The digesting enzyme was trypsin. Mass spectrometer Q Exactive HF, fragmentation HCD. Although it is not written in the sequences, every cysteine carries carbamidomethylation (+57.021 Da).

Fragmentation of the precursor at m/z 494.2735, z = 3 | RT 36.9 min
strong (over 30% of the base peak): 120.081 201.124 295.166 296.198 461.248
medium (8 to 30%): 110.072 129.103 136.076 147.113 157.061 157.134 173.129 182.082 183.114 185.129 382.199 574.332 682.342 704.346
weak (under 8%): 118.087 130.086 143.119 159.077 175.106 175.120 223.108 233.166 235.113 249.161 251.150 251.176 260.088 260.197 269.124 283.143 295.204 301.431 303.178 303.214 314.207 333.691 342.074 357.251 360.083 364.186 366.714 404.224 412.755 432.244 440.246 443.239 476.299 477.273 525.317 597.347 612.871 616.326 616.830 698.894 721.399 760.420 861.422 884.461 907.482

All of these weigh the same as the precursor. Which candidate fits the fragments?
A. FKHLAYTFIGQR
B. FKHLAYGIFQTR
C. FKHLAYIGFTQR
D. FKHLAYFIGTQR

D = FKHLAYFIGTQR. Matched b and y fragment ions: 6 for A, 6 for B, 7 for C and 10 for D.

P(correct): 99%
Peak identities: {"461.248": "y4", "120.081": "imm F", "136.076": "imm Y", "574.332": "y5", "110.072": "imm H", "721.399": "y6", "907.482": "b7", "175.120": "y1", "760.420": "b6", "597.347": "b5", "404.224": "y3", "443.239": "y4-H2O", "303.178": "y2", "884.461": "y7"}